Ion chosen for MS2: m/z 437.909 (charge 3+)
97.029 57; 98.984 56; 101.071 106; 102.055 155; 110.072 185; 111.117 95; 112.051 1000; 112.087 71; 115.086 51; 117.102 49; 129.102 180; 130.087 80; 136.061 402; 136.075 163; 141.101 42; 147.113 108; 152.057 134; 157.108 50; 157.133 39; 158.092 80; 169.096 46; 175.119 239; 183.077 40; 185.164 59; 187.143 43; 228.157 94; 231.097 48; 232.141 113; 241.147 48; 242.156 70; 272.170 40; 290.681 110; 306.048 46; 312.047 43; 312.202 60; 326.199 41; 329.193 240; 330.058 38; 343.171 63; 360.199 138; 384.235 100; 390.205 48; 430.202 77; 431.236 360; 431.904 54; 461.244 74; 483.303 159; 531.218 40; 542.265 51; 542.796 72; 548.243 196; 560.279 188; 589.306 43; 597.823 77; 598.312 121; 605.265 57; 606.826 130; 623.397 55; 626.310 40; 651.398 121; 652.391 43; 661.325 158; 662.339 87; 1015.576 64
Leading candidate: VQRVPATEAQGR
Posterior probability: 99%
PTMs: none
Monoisotopic mass: 1310.7055 Da
Cleavages seen: 11 of 11
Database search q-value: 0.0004
Protein match: Peptide chain release factor 1 (prfA, Q9A9V5)
Protein positions: 180-191
Species: Caulobacter vibrioides
Fragment assignments: {"Imm-Q": 101.071, "Imm-E": 102.055, "Imm-R-NH3": 112.087, "y(1)-H2O": 157.108, "y(1)-NH3": 158.092, "y(1)": 175.119, "y(2)": 232.141, "b(4)^2": 242.156, "b(5)^2": 290.681, "b(6)^2": 326.199, "y(3)-NH3": 343.171, "y(3)": 360.199, "b(3)": 384.235, "y(4)": 431.236, "prec-H2O^3": 431.904, "b(4)": 483.303, "y(5)-H2O": 542.265, "y(10)^2": 542.796, "y(5)": 560.279, "y(11)-H2O^2": 597.823, "y(11)-NH3^2": 598.312, "y(11)^2": 606.826, "a(6)": 623.397, "b(6)": 651.398, "y(6)": 661.325}

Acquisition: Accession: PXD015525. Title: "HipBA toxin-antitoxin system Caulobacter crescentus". Sample organism: Caulobacter vibrioides NA1000. Experimental condition: strain: NA1000; material: cells; genotype: wild type; time: exponential phase; medium: PYE; extract: SCX fraction, IMAC phosphopeptide enrichment. Digestion was done with trypsin. The instrument in this experiment was Q Exactive; ions were fragmented by HCD.